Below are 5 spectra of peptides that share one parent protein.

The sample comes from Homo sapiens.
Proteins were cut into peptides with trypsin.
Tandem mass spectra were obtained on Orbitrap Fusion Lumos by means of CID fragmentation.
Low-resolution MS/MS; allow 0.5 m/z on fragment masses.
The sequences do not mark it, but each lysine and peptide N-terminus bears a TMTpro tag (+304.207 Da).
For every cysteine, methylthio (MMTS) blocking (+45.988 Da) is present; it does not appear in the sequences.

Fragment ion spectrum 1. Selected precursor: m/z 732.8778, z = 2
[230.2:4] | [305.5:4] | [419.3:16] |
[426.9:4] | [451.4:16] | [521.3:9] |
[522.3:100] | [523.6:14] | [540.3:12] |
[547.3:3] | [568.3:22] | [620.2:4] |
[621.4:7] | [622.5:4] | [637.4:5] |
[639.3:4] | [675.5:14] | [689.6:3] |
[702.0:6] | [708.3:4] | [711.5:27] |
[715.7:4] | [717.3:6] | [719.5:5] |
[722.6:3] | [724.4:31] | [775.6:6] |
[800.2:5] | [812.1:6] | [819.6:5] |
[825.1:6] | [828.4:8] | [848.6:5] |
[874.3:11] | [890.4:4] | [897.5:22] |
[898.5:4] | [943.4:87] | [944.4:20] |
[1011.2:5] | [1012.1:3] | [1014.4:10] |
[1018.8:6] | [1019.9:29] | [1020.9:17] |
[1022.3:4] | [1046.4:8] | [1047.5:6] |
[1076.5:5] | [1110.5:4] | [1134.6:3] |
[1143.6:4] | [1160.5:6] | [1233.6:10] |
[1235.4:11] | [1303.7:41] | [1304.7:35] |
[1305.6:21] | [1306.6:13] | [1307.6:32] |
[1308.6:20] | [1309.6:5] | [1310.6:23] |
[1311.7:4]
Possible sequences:
- NCPYDAK [0.99]
Fragment matches:
[230.2:4] n/a | [305.5:4] n/a | [419.3:16] b1 |
[426.9:4] n/a | [451.4:16] y1 | [521.3:9] n/a |
[522.3:100] y2 | [523.6:14] n/a | [540.3:12] a2 |
[547.3:3] n/a | [568.3:22] b2 | [620.2:4] n/a |
[621.4:7] n/a | [622.5:4] n/a | [637.4:5] y3 |
[639.3:4] n/a | [675.5:14] n/a | [689.6:3] n/a |
[702.0:6] n/a | [708.3:4] n/a | [711.5:27] n/a |
[715.7:4] n/a | [717.3:6] n/a | [719.5:5] n/a |
[722.6:3] n/a | [724.4:31] n/a | [775.6:6] n/a |
[800.2:5] n/a | [812.1:6] n/a | [819.6:5] n/a |
[825.1:6] n/a | [828.4:8] b4 | [848.6:5] n/a |
[874.3:11] n/a | [890.4:4] n/a | [897.5:22] y5 |
[898.5:4] y5 isotope | [943.4:87] b5 | [944.4:20] b5 isotope |
[1011.2:5] n/a | [1012.1:3] n/a | [1014.4:10] b6 |
[1018.8:6] n/a | [1019.9:29] n/a | [1020.9:17] n/a |
[1022.3:4] n/a | [1046.4:8] y6 | [1047.5:6] y6 isotope |
[1076.5:5] n/a | [1110.5:4] n/a | [1134.6:3] n/a |
[1143.6:4] n/a | [1160.5:6] n/a | [1233.6:10] n/a |
[1235.4:11] n/a | [1303.7:41] n/a | [1304.7:35] n/a |
[1305.6:21] n/a | [1306.6:13] n/a | [1307.6:32] n/a |
[1308.6:20] n/a | [1309.6:5] n/a | [1310.6:23] n/a |
[1311.7:4] n/a

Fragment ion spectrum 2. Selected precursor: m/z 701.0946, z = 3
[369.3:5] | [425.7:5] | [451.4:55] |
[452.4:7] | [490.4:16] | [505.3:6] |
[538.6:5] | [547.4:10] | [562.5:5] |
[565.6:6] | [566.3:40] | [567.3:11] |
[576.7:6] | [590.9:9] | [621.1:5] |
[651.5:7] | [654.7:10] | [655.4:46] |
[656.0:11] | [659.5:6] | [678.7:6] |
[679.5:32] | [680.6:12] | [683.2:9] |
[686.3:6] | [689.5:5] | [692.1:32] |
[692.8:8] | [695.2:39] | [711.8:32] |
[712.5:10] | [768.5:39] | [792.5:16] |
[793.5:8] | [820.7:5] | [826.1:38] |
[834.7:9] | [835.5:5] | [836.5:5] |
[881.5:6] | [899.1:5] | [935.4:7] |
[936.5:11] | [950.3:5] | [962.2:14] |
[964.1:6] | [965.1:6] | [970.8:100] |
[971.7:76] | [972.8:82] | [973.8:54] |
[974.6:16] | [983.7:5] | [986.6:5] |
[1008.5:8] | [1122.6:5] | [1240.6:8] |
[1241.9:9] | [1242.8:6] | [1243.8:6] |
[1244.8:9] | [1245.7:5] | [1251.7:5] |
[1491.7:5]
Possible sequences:
- KIENSELLDK [0.99]
Fragment matches:
[369.3:5] b1++ | [425.7:5] n/a | [451.4:55] y1 |
[452.4:7] y1 isotope | [490.4:16] b3++ | [505.3:6] n/a |
[538.6:5] n/a | [547.4:10] b4++ | [562.5:5] n/a |
[565.6:6] n/a | [566.3:40] y2 | [567.3:11] y2 isotope |
[576.7:6] n/a | [590.9:9] b5++ | [621.1:5] n/a |
[651.5:7] n/a | [654.7:10] n/a | [655.4:46] b6++ |
[656.0:11] n/a | [659.5:6] n/a | [678.7:6] n/a |
[679.5:32] y3 | [680.6:12] y3 isotope | [683.2:9] y9++ |
[686.3:6] n/a | [689.5:5] n/a | [692.1:32] n/a |
[692.8:8] n/a | [695.2:39] p-H2O+++ | [711.8:32] b7++ |
[712.5:10] n/a | [768.5:39] b8++ | [792.5:16] y4 |
[793.5:8] y4 isotope | [820.7:5] n/a | [826.1:38] b9++ |
[834.7:9] n/a | [835.5:5] n/a | [836.5:5] n/a |
[881.5:6] n/a | [899.1:5] n/a | [935.4:7] n/a |
[936.5:11] n/a | [950.3:5] n/a | [962.2:14] n/a |
[964.1:6] n/a | [965.1:6] n/a | [970.8:100] n/a |
[971.7:76] n/a | [972.8:82] n/a | [973.8:54] n/a |
[974.6:16] n/a | [983.7:5] n/a | [986.6:5] n/a |
[1008.5:8] y6 | [1122.6:5] y7 | [1240.6:8] n/a |
[1241.9:9] n/a | [1242.8:6] n/a | [1243.8:6] n/a |
[1244.8:9] n/a | [1245.7:5] n/a | [1251.7:5] y8 |
[1491.7:5] n/a

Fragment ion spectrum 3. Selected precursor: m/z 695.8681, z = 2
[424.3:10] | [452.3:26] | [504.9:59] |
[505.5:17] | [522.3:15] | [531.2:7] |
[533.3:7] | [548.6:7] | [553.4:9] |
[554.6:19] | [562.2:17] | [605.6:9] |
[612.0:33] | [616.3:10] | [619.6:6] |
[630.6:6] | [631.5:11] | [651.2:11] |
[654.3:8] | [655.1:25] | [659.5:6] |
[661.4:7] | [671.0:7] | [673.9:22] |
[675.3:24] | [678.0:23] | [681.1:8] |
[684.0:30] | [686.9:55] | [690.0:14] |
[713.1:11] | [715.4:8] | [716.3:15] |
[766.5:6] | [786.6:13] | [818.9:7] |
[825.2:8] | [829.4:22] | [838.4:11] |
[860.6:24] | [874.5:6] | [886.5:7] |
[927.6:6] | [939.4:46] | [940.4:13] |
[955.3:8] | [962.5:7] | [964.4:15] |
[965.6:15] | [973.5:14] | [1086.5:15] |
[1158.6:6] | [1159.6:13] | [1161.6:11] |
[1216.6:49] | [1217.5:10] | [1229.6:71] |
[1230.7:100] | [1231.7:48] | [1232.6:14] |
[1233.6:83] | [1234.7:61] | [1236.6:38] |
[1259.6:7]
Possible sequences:
- FTYLGSQDR [0.99]
Fragment matches:
[424.3:10] a1 | [452.3:26] b1 | [504.9:59] n/a |
[505.5:17] n/a | [522.3:15] n/a | [531.2:7] n/a |
[533.3:7] n/a | [548.6:7] n/a | [553.4:9] b2 |
[554.6:19] n/a | [562.2:17] y5 | [605.6:9] n/a |
[612.0:33] n/a | [616.3:10] n/a | [619.6:6] n/a |
[630.6:6] n/a | [631.5:11] n/a | [651.2:11] n/a |
[654.3:8] n/a | [655.1:25] n/a | [659.5:6] n/a |
[661.4:7] n/a | [671.0:7] n/a | [673.9:22] n/a |
[675.3:24] y6 | [678.0:23] n/a | [681.1:8] n/a |
[684.0:30] n/a | [686.9:55] p-H2O++ | [690.0:14] n/a |
[713.1:11] n/a | [715.4:8] n/a | [716.3:15] b3 |
[766.5:6] n/a | [786.6:13] n/a | [818.9:7] n/a |
[825.2:8] n/a | [829.4:22] b4 | [838.4:11] y7 |
[860.6:24] n/a | [874.5:6] n/a | [886.5:7] b5 |
[927.6:6] n/a | [939.4:46] y8 | [940.4:13] y8 isotope |
[955.3:8] n/a | [962.5:7] n/a | [964.4:15] n/a |
[965.6:15] n/a | [973.5:14] b6 | [1086.5:15] n/a |
[1158.6:6] n/a | [1159.6:13] n/a | [1161.6:11] n/a |
[1216.6:49] b8 | [1217.5:10] b8 isotope | [1229.6:71] n/a |
[1230.7:100] n/a | [1231.7:48] n/a | [1232.6:14] n/a |
[1233.6:83] n/a | [1234.7:61] n/a | [1236.6:38] n/a |
[1259.6:7] n/a

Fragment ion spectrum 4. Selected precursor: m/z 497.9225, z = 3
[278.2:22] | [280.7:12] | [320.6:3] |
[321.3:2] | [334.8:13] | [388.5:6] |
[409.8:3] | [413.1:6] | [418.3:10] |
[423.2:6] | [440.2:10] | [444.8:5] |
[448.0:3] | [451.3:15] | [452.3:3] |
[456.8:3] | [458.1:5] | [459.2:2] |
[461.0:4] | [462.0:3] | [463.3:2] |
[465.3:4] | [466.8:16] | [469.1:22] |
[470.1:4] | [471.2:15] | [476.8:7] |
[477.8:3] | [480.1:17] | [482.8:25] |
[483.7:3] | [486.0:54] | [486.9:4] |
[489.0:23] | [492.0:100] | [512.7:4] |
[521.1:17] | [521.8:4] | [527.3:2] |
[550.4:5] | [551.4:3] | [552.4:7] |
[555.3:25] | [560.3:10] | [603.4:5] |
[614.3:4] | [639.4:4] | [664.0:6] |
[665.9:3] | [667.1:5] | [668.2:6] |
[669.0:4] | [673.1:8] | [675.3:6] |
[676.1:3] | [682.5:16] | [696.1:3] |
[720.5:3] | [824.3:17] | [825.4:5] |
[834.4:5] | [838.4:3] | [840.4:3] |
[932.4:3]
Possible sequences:
- LHICDHFTR [0.99]
Fragment matches:
[278.2:22] b2++ | [280.7:12] y4++ | [320.6:3] n/a |
[321.3:2] n/a | [334.8:13] b3++ | [388.5:6] n/a |
[409.8:3] n/a | [413.1:6] n/a | [418.3:10] b1 |
[423.2:6] y3 | [440.2:10] b8+++ | [444.8:5] n/a |
[448.0:3] n/a | [451.3:15] n/a | [452.3:3] n/a |
[456.8:3] n/a | [458.1:5] n/a | [459.2:2] n/a |
[461.0:4] n/a | [462.0:3] n/a | [463.3:2] n/a |
[465.3:4] n/a | [466.8:16] b5++ | [469.1:22] y7++ |
[470.1:4] n/a | [471.2:15] n/a | [476.8:7] n/a |
[477.8:3] n/a | [480.1:17] n/a | [482.8:25] n/a |
[483.7:3] n/a | [486.0:54] n/a | [486.9:4] n/a |
[489.0:23] n/a | [492.0:100] p-H2O+++ | [512.7:4] n/a |
[521.1:17] n/a | [521.8:4] n/a | [527.3:2] n/a |
[550.4:5] n/a | [551.4:3] n/a | [552.4:7] n/a |
[555.3:25] b2 | [560.3:10] y4 | [603.4:5] n/a |
[614.3:4] n/a | [639.4:4] n/a | [664.0:6] n/a |
[665.9:3] n/a | [667.1:5] n/a | [668.2:6] n/a |
[669.0:4] n/a | [673.1:8] n/a | [675.3:6] y5 |
[676.1:3] y5 isotope | [682.5:16] n/a | [696.1:3] n/a |
[720.5:3] n/a | [824.3:17] y6 | [825.4:5] y6 isotope |
[834.4:5] n/a | [838.4:3] n/a | [840.4:3] n/a |
[932.4:3] b5

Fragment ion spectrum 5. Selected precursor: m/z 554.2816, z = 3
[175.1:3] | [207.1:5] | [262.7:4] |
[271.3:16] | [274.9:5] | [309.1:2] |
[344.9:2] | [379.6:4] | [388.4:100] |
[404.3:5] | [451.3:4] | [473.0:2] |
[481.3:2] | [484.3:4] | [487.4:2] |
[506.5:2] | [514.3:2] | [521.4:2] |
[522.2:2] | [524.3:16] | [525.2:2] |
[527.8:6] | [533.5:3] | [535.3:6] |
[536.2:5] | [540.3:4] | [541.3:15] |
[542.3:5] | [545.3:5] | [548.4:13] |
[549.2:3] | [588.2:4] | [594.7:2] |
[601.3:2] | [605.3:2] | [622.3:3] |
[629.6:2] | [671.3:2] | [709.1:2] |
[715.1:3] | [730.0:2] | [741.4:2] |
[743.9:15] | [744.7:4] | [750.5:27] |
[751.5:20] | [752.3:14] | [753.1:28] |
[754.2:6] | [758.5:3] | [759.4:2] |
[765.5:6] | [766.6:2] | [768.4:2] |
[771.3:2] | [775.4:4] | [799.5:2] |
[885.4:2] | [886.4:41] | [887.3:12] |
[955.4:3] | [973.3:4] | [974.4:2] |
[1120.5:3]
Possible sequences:
- VMSCDSFPIRR [0.99]
Fragment matches:
[175.1:3] y1 | [207.1:5] n/a | [262.7:4] n/a |
[271.3:16] y4++ | [274.9:5] n/a | [309.1:2] n/a |
[344.9:2] y5++ | [379.6:4] n/a | [388.4:100] y6++ |
[404.3:5] b1 | [451.3:4] n/a | [473.0:2] n/a |
[481.3:2] n/a | [484.3:4] n/a | [487.4:2] n/a |
[506.5:2] n/a | [514.3:2] n/a | [521.4:2] n/a |
[522.2:2] n/a | [524.3:16] y4-NH3 | [525.2:2] y4-NH3 isotope |
[527.8:6] n/a | [533.5:3] n/a | [535.3:6] b2 |
[536.2:5] n/a | [540.3:4] n/a | [541.3:15] y4 |
[542.3:5] y4 isotope | [545.3:5] n/a | [548.4:13] p-H2O+++ |
[549.2:3] n/a | [588.2:4] n/a | [594.7:2] n/a |
[601.3:2] n/a | [605.3:2] n/a | [622.3:3] b3 |
[629.6:2] n/a | [671.3:2] y5-NH3 | [709.1:2] n/a |
[715.1:3] n/a | [730.0:2] n/a | [741.4:2] n/a |
[743.9:15] b10++ | [744.7:4] n/a | [750.5:27] n/a |
[751.5:20] n/a | [752.3:14] n/a | [753.1:28] n/a |
[754.2:6] n/a | [758.5:3] n/a | [759.4:2] n/a |
[765.5:6] n/a | [766.6:2] n/a | [768.4:2] n/a |
[771.3:2] b4 | [775.4:4] y6 | [799.5:2] n/a |
[885.4:2] n/a | [886.4:41] b5 | [887.3:12] b5 isotope |
[955.4:3] b6-H2O | [973.3:4] b6 | [974.4:2] b6 isotope |
[1120.5:3] b7

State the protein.
Zinc finger CCCH-type antiviral protein 1 (ZC3HAV1, Q7Z2W4).

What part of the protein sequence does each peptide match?
LHICDHFTR (171-179), FTYLGSQDR (297-305), VMSCDSFPIRR (578-588), KIENSELLDK (761-770), NCPYDAK (830-836).

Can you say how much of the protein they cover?
Coverage = 46/902 residues = 5%.